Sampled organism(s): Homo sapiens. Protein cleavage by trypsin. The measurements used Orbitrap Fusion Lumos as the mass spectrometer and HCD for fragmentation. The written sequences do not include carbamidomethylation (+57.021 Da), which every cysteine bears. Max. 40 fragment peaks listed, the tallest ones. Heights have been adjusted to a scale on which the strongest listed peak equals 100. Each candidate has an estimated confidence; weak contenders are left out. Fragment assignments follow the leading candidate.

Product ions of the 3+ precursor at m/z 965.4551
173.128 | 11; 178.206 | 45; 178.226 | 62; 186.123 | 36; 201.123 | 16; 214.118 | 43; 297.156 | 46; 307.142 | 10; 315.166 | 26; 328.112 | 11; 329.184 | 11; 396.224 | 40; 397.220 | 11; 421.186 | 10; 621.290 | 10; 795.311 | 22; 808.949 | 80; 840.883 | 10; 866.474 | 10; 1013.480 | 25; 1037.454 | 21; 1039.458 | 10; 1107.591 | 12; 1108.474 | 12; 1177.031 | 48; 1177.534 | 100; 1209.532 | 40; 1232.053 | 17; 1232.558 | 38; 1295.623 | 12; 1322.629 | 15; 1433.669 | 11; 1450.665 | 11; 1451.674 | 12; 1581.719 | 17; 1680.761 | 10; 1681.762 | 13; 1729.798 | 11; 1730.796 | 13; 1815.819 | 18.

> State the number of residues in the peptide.
24 residues long.

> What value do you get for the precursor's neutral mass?
It is 2893.343 Da, since (m/z − 1.00728) × 3 gives that value.

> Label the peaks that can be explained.
* 307.14 = y2
* 421.19 = y3
* 795.31 = y6
* 1037.45 = y7
* 1108.47 = y8
* 1209.53 = y9
* 1322.63 = y10
* 1450.67 = y11
* 1581.72 = y12
* 1815.82 = y14
* 1013.48 = y16²⁺
* 1177.03 = y19²⁺
* 214.12 = b2
* 315.17 = b3
* 1232.05 = y20-H2O²⁺
* 1232.56 = y20-NH3²⁺
* 297.16 = b3-H2O
* 396.22 = b4-H2O
* 1295.62 = b12-H2O
* 186.12 = a2
* 173.13 = VT-CO internal
* 201.12 = VT internal
* 328.11 = PDD internal
* 329.18 = TVQ internal
* 1177.53 = y19²⁺ 13C
* 1451.67 = y11 13C

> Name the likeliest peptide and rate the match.
NVTVQPDDPISFMQLTAK[GG]NEMNCK
Certainty: 0.99
Other possibilities: none close

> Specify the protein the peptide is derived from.
Coatomer subunit beta (COPB1, P53618), residues 662 to 685.

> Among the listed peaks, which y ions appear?
y2, y3, y6, y7, y8, y9, y10, y11, y12, y14, y16 and y19.

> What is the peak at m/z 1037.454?
The peak at m/z 1037.454 belongs to y7, i.e. the last 7 residues (KNEMNCK), charge 1+.

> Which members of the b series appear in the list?
b2 and b3.